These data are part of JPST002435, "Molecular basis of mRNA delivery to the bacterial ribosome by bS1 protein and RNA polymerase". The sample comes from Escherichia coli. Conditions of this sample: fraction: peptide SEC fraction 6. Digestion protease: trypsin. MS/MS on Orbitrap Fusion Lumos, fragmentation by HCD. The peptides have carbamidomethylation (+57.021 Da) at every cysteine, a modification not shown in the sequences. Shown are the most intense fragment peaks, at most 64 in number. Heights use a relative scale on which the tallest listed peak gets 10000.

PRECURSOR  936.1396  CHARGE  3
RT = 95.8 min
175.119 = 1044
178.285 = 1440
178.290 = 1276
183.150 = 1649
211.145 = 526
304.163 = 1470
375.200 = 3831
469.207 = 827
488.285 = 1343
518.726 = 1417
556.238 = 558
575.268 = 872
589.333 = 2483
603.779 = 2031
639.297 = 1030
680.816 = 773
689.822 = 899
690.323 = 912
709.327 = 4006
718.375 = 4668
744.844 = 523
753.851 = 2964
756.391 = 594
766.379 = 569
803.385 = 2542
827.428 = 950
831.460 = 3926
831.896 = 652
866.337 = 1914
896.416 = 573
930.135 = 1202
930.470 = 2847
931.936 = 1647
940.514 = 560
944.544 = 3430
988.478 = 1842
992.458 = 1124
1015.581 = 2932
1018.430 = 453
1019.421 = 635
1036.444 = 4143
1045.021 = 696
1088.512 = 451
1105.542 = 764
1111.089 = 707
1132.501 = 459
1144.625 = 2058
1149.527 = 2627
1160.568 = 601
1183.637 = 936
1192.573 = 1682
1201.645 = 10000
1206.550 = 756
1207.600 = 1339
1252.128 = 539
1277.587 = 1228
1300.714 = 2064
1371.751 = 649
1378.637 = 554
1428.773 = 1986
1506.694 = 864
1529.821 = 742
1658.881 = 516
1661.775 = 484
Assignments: y1 (175.12); y2 (304.16); y3 (375.20); y4 (488.29); y5 (589.33); y6 (718.38); y7 (831.46); y8 (944.54); y9 (1015.58); y10 (1144.63); y11 (1201.65); y12 (1300.71); y13 (1371.75); y14 (1428.77); y15 (1529.82); b7 (866.34); b9 (1036.44); b10 (1149.53); b11 (1206.55); b12 (1277.59); b13 (1378.64); b15 (1506.69); y11-H2O (1183.64); b9-H2O (1018.43); b9-NH3 (1019.42); b10-NH3 (1132.50); parent-H2O+++ (930.14); parent-NH3+++ (930.47)
Candidate sequences:
#1 M(+15.99)SEGW(+31.99)NIAVLGATGAVGEALLETLAER (confidence 0.80)